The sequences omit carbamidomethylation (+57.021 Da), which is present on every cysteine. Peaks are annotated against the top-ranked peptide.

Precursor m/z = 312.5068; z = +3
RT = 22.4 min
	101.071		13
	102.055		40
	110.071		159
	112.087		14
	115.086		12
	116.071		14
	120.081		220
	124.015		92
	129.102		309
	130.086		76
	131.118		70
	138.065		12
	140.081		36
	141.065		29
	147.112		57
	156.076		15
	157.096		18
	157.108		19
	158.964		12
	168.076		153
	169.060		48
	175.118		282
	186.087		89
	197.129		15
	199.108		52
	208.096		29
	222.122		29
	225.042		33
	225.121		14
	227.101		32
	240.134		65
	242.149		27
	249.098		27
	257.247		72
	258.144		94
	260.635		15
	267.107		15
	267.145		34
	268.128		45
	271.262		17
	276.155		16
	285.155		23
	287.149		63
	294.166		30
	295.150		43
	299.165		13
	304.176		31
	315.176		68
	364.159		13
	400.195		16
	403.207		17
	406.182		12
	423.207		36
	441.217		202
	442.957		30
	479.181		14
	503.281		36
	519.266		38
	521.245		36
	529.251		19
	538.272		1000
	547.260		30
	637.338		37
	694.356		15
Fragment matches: 175.118 (y1), 441.217 (y3), 538.272 (y4), 637.338 (y5), 694.356 (y6), 242.149 (b2), 299.165 (b3), 157.108 (y1-H2O), 294.166 (y2-H2O), 295.150 (y2-NH3), 423.207 (y3-H2O), 521.245 (y4-NH3), 260.635 (y4-H2O++), 225.121 (b2-NH3), 129.102 (internal-GV-CO), 157.096 (internal-GV), 186.087 (internal-QG), 197.129 (internal-VP), 199.108 (internal-PE-CO), 227.101 (internal-PE), 249.098 (internal-EH-H2O), 267.107 (internal-EH), 285.155 (internal-QGV), 364.159 (internal-PEH), 101.071 (immonium Q), 102.055 (immonium E), 110.071 (immonium H), 112.087 (immonium R-NH3)
Putative peptide: IQGVPEHR
P(correct): 0.99
Formula: C40H66N14O12
Share of listed intensity explained: 61%
Cleavages seen: 5 of 7
Protein match: Solute-binding protein family 5 domain-containing protein (HMPREF9195_01266, A0AA87NS15)

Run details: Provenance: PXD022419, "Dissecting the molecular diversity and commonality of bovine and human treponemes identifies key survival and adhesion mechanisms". Sample conditions: material: cell pellet. Digestion: trypsin. Tandem mass spectra were obtained on Q Exactive.